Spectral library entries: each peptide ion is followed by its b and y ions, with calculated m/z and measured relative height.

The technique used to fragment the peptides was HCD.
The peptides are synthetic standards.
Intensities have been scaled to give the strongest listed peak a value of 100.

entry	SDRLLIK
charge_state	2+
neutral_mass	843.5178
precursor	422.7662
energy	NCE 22
147.113 50 [y1]
260.197 14 [y2]
293.171 5 [b5^2]
321.737 21 [y5^2]
349.713 1 [b6^2]
359.167 3 [b3]
373.281 2 [y3]
379.250 1 [y6^2]
472.251 4 [b4]
486.365 1 [y4]
585.336 53 [b5]
642.466 1 [y5]
698.420 100 [b6]
$$$$

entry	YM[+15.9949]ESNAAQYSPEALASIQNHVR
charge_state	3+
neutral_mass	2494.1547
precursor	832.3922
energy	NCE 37
175.119 32 [y1]
274.187 11 [y2]
311.106 34 [b2]
440.149 16 [b3]
525.289 19 [y4]
527.181 7 [b4]
653.348 37 [y5]
667.862 16 [y12^2]
712.261 18 [b6]
766.432 24 [y6]
783.298 9 [b7]
853.464 74 [y7]
911.356 9 [b8]
924.501 100 [y8]
1037.585 38 [y9]
1108.622 38 [y10]
1237.665 16 [y11]
1334.718 76 [y12]
1421.750 25 [y13]
1584.813 12 [y14]
$$$$

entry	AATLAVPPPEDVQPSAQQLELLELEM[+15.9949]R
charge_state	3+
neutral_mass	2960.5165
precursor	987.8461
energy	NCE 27
175.119 4 [y1]
244.129 4 [b3]
322.154 11 [y2]
357.213 12 [b4]
428.250 50 [b5]
451.197 10 [y3]
527.319 47 [b6]
564.281 14 [y4]
693.324 25 [y5]
806.408 17 [y6]
836.932 14 [y14^2]
919.492 14 [y7]
1048.534 16 [y8]
1161.615 11 [b12]
1161.618 11 [y9]
1169.583 11 [y20^2]
1218.110 100 [y21^2]
1267.644 4 [y22^2]
1289.674 12 [b13]
1289.677 12 [y10]
1672.854 9 [b17]
1672.857 9 [y14]
$$$$

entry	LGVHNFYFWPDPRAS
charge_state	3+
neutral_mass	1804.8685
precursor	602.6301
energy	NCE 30
106.050 2 [y1]
171.113 1 [b2]
321.664 17 [y6^2]
407.240 1 [b4]
414.704 2 [y7^2]
416.211 1 [b7^2]
430.241 100 [y4]
521.283 2 [b5]
545.268 3 [y5]
582.785 2 [b9^2]
642.321 31 [y6]
668.352 4 [b6]
815.402 2 [b13^2]
828.400 4 [y7]
831.415 11 [b7]
975.468 2 [y8]
978.483 21 [b8]
1164.562 2 [b9]
$$$$

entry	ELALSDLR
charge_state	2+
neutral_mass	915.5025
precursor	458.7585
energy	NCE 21
175.119 2 [y1]
243.134 16 [b2]
288.203 22 [y2]
302.177 9 [y5^2]
314.171 9 [b3]
337.695 8 [y6^2]
394.237 2 [y7^2]
403.230 14 [y3]
427.255 2 [b4]
490.262 100 [y4]
514.287 1 [b5]
603.346 38 [y5]
629.314 1 [b6]
674.383 58 [y6]
787.467 1 [y7]
$$$$

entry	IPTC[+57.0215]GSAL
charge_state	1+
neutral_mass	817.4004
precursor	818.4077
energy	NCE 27
203.139 1 [y2]
211.144 12 [b2]
312.192 6 [b3]
347.193 2 [y4]
472.222 17 [b4]
507.223 22 [y5]
529.244 14 [b5]
608.271 9 [y6]
616.276 21 [b6]
687.313 45 [b7]
705.324 100 [y7]
$$$$

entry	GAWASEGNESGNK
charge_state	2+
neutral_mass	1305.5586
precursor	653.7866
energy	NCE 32
129.066 12 [b2]
147.113 9 [y1]
261.156 6 [y2]
315.145 59 [b3]
318.177 10 [y3]
386.182 20 [b4]
405.209 23 [y4]
461.199 2 [y9^2]
473.214 6 [b5]
534.252 6 [y5]
589.757 4 [y11^2]
625.276 2 [y12^2]
648.295 10 [y6]
705.316 43 [y7]
834.359 32 [y8]
921.391 100 [y9]
992.428 65 [y10]
1178.507 6 [y11]
$$$$

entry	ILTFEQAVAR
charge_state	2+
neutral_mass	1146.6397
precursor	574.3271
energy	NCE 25
175.119 3 [y1]
227.175 44 [b2]
246.156 7 [y2]
328.223 13 [b3]
337.185 1 [y6^2]
345.224 5 [y3]
410.719 3 [y7^2]
416.262 8 [y4]
461.243 19 [y8^2]
475.292 1 [b4]
517.785 7 [y9^2]
544.320 16 [y5]
604.334 2 [b5]
673.363 28 [y6]
732.393 2 [b6]
803.430 1 [b7]
820.431 31 [y7]
902.498 1 [b8]
921.479 100 [y8]
973.535 1 [b9]
1034.563 9 [y9]
$$$$